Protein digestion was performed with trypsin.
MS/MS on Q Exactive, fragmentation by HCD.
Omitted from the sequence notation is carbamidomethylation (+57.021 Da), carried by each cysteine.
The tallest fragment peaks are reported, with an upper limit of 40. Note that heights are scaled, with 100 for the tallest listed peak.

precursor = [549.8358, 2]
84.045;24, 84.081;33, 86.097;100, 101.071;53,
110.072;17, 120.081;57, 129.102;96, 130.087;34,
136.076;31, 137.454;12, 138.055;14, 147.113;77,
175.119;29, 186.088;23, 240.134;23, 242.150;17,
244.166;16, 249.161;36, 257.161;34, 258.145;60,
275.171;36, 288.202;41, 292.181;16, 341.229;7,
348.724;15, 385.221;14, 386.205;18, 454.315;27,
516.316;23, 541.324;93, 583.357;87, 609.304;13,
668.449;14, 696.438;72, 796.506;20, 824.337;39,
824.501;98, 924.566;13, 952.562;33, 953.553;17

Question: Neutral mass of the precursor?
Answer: The m/z less the proton mass (1.00728), all multiplied by 2, is 1097.657 Da.

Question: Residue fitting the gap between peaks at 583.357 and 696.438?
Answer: It works out to 113.081, which fits leucine or isoleucine (L/I) (residue mass 113.084).

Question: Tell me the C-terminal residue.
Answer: Lysine, i.e. K.

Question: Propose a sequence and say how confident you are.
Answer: RALIELQQK
Confidence in the match: 0.99
Also possible: none found

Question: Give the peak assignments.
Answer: 147.113 y1; 275.171 y2; 516.316 y4; 341.229 b3; 454.315 b4; 583.357 b5; 292.181 b5^2; 696.438 b6; 348.724 b6^2; 824.501 b7; 952.562 b8; 129.102 y1-H2O; 130.087 y1-NH3; 257.161 y2-H2O; 258.145 y2-NH3; 385.221 y3-H2O; 386.205 y3-NH3; 924.566 y8-H2O; 668.449 a6; 796.506 a7; 541.324 p-NH3^2; 242.150 int LQ; 84.045 immonium E-H2O; 84.081 immonium K-NH3; 86.097 immonium L/I; 101.071 immonium Q